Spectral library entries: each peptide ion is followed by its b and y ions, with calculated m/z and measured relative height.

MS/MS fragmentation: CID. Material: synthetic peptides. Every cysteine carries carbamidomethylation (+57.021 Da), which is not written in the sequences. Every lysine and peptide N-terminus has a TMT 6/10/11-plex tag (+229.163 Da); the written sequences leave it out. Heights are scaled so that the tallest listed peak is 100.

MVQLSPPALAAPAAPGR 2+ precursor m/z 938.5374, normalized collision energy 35
329.193 5 y3+
361.211 15 b1+
400.230 2 y4+
447.761 2 y10++
460.279 17 b2+
471.267 1 y5+
544.814 3 y12++
568.320 16 y6+
588.338 54 b3+
639.357 8 y7+
644.872 3 y14++
701.422 40 b4+
708.902 1 y15++
710.394 8 y8+
758.436 3 y16++
788.454 67 b5+
823.478 7 y9+
885.507 5 b6+
894.516 5 y10+
982.559 1 b7+
991.568 8 y11+
1053.596 4 b8+
1088.621 100 y12+
1166.681 6 b9+
1175.653 83 y13+
1237.718 7 b10+
1288.737 20 y14+
1308.755 15 b11+
1405.807 4 b12+
1416.796 16 y15+
1476.845 2 b13+
1515.864 14 y16+
1547.882 9 b14+
1701.956 3 b16+

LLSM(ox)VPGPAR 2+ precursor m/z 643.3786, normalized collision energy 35
343.254 50 b1+
497.283 100 y5+
789.474 100 b5+
943.548 50 b7+

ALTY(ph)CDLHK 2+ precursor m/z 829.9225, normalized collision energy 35
301.207 23 b1+
376.276 43 y1+
414.291 15 b2+
513.335 25 y2+
515.339 10 b3+
626.419 93 y3+
642.288 6 b8++
679.823 10 y8++
741.446 6 y4+
758.369 67 b4+
901.476 8 y5+
1033.426 100 b6+
1144.506 8 y6+
1146.510 17 b7+
1245.554 18 y7+
1283.569 40 b8+
1358.638 24 y8+

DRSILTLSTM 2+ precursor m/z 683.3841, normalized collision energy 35
251.106 17 y2+
338.138 4 y3+
345.197 26 b1+
407.753 20 b5++
451.222 2 y4+
458.277 57 b6++
501.298 47 b2+
511.289 2 y9++
514.819 100 b7++
552.270 5 y5+
558.335 90 b8++
588.330 7 b3+
608.859 78 b9++
665.354 74 y6+
701.414 12 b4+
778.438 2 y7+
814.498 37 b5+
915.546 28 b6+
1021.571 23 y9+
1028.630 48 b7+
1115.662 31 b8+
1216.710 6 b9+

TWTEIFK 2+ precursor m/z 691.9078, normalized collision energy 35
331.218 38 b1+
376.276 43 y1+
517.297 31 b2+
523.344 93 y2+
526.803 2 y6++
618.345 32 b3+
636.428 85 y3+
747.387 100 b4+
765.471 48 y4+
860.472 63 b5+
866.518 79 y5+
1007.540 32 b6+
1052.598 84 y6+

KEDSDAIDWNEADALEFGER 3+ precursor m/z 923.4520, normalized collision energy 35
358.739 2 b2++
361.183 3 y3+
416.252 31 b3++
459.768 1 b4++
468.725 3 y8++
508.251 15 y4+
517.282 65 b5++
552.800 23 b6++
587.428 2 b1+
609.343 23 b7++
637.294 11 y5+
666.856 100 b8++
716.471 1 b2+
718.826 1 y12++
750.378 12 y6+
759.896 14 b9++
816.917 23 b10++
821.415 33 y7+
831.498 8 b3+
832.881 4 y14++
868.400 3 y15++
881.438 43 b11++
936.442 16 y8+
974.470 50 b13++
1007.479 26 y9+
1009.989 12 b14++
1033.557 8 b5+
1066.531 13 b15++
1104.594 4 b6+
1131.052 12 b16++
1136.522 17 y10+
1204.587 4 b17++
1217.678 8 b7+
1233.097 2 b18++
1250.565 21 y11+
1297.619 11 b19++
1332.705 11 b8+
1436.644 39 y12+
1518.784 2 b9+
1551.671 13 y13+
1664.755 3 y14+
1735.792 12 y15+
1937.851 5 y17+

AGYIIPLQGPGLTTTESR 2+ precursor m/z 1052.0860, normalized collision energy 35
358.229 6 b2+
521.292 32 b3+
593.289 1 y5+
634.376 50 b4+
694.337 3 y6+
747.460 60 b5+
864.442 1 y8+
957.597 5 b7+
961.495 6 y9+
1018.516 17 y10+
1085.656 8 b8+
1142.677 3 b9+
1146.575 4 y11+
1259.659 3 y12+
1356.712 100 y13+
1409.835 2 b12+
1469.796 20 y14+
1510.883 1 b13+
1582.880 7 y15+
1745.943 2 y16+
1802.965 5 y17+
1842.021 3 b16+

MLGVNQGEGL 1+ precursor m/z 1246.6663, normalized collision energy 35
361.211 6 b1+
474.295 18 b2+
503.246 1 y5+
531.316 30 b3+
617.289 2 y6+
630.385 39 b4+
716.357 4 y7+
744.428 37 b5+
773.379 2 y8+
872.486 49 b6+
886.463 10 y9+
929.508 24 b7+
1058.550 100 b8+
1115.572 33 b9+

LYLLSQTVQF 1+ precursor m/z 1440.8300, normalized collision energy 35
506.318 23 b2+
619.402 49 b3+
732.486 65 b4+
819.518 37 b5+
947.576 59 b6+
1048.624 78 b7+
1098.583 2 y9+
1147.692 51 b8+
1275.751 100 b9+

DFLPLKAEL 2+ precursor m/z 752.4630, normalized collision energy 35
345.197 24 b1+
492.266 39 b2+
586.876 52 b6++
605.350 59 b3+
622.394 36 b7++
686.916 94 b8++
689.440 12 y4+
702.402 3 b4+
802.524 4 y5+
815.486 6 b5+
899.576 100 y6+
1012.660 16 y7+
1159.729 16 y8+

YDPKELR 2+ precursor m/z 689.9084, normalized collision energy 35
288.203 6 y2+
393.234 5 b1+
436.282 51 y5++
493.795 2 y6++
508.260 100 b2+
546.310 3 b5++
602.853 4 b6++
871.556 100 y5+
986.583 4 y6+
1091.614 6 b5+
1204.698 5 b6+

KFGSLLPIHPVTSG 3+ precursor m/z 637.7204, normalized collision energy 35
264.119 3 y3+
439.779 1 b4++
460.240 23 y5+
460.764 5 y9++
496.321 9 b5++
517.306 9 y10++
552.863 34 b6++
560.822 1 y11++
587.428 2 b1+
597.299 3 y6+
601.389 14 b7++
657.931 78 b8++
726.461 100 b9++
791.518 2 b3+
807.436 3 y8+
824.521 1 b11++
875.045 2 b12++
878.550 4 b4+
991.634 1 b5+
1104.718 8 b6+
1314.855 4 b8+

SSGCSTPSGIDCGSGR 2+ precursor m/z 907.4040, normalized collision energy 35
317.202 4 b1+
376.194 6 y4+
404.234 4 b2+
461.256 4 b3+
536.225 100 y5+
621.286 12 b4+
651.252 12 y6+
708.318 15 b5+
764.336 3 y7+
809.366 50 b6+
821.357 9 y8+
993.451 8 b8+
1005.442 53 y10+
1050.472 6 b9+
1106.490 9 y11+
1163.556 17 b10+
1193.521 11 y12+
1278.583 97 b11+
1353.552 3 y13+
1410.574 9 y14+
1438.614 4 b12+
1495.635 1 b13+
1497.606 10 y15+
1582.667 1 b14+
1639.689 5 b15+